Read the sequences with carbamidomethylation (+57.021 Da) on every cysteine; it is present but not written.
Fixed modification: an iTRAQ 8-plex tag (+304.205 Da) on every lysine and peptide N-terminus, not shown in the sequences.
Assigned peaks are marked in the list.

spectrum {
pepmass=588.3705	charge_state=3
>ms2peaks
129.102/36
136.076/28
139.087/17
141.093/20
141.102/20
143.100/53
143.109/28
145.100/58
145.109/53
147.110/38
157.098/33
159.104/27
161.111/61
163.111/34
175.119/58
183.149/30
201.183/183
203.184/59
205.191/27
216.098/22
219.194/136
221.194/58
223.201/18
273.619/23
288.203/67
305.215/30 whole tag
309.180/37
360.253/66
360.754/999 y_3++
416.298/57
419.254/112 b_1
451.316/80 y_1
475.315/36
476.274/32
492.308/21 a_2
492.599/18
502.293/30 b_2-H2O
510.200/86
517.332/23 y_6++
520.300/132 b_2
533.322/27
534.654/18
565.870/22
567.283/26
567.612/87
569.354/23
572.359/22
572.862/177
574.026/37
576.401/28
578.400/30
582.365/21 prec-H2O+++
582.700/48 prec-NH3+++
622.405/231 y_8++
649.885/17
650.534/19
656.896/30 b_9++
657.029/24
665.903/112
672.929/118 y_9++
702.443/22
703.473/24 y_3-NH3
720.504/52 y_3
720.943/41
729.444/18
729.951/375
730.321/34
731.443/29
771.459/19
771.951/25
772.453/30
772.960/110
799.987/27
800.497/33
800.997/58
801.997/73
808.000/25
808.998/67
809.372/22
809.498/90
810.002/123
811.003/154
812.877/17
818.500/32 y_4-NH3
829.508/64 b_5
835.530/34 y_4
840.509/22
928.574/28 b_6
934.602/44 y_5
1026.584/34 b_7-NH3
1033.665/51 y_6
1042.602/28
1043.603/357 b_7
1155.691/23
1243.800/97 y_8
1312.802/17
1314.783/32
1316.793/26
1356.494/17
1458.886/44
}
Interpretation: NTPLVVDLRK [0.99]
Modified residues: only the fixed ones; Molecular formula: C65[13C]14H139N21[15N]2O21; Monoisotopic mass: 1762.0926 Da; Mass error: -1.7 ppm; Neutral mass: 1762.090 Da; Stretches of unproven order: P3-L4, L8-R9

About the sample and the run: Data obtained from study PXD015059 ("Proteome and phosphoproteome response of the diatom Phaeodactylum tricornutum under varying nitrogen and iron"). Species: Phaeodactylum tricornutum. Conditions of this sample: material: cells; fraction: fraction 4. Recorded on LTQ Orbitrap Velos.